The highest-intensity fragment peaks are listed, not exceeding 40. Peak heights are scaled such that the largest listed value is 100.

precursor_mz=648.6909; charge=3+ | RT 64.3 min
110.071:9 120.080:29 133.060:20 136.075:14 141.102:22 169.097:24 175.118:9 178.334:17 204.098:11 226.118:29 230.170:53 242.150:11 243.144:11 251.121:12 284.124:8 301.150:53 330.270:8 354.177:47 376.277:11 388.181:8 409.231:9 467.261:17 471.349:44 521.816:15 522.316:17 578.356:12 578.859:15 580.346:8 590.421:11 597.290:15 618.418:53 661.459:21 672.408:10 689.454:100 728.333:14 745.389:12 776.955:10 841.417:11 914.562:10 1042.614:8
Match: K[TMT6plex]LFAPQQILQC[Carbamidomethyl]SPAN (very high)
Modifications: a TMT 6/10/11-plex tag on K1 and carbamidomethylation on C11
Formula: C84[13C]4H143N22[15N]O24S
Backbone bonds with an ion: 10 of 14
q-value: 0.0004
Source protein: Thymidine kinase, cytosolic (TK1, P04183)
Location: 220-234
Protein's organism: Homo sapiens
Measured neutral mass: 1943.051 Da
Residues the ladder does not order: K1-L2, P5-Q6, L9-C11
Matched peaks: 133.060 (y1+) | 204.098 (y2+) | 301.150 (y3+) | 388.181 (y4+) | 471.349 (b2+) | 618.418 (b3+) | 689.454 (b4+) | 914.562 (b6+) | 1042.614 (b7+) | 521.816 (b7++) | 578.356 (b8++) | 284.124 (y3-NH3+) | 330.270 (a1+) | 590.421 (a3+) | 661.459 (a4+) | 141.102 (internal AP-CO) | 169.097 (internal AP) | 226.118 (internal PQ) | 242.150 (internal QI) | 354.177 (internal PQQ) | 467.261 (internal PQQI) | 580.346 (internal PQQIL) | 120.080 (Imm-F) | 230.170 (intact tag) | 522.316 (b7++ iso1) | 578.859 (b8++ iso1)

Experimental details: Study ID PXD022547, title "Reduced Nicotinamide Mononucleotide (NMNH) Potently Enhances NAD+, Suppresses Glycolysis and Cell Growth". Sample from Homo sapiens. The sample: material: cultured cells. Cleavage enzyme: trypsin. Instrument used: Orbitrap Fusion Lumos. Fragmentation used: HCD.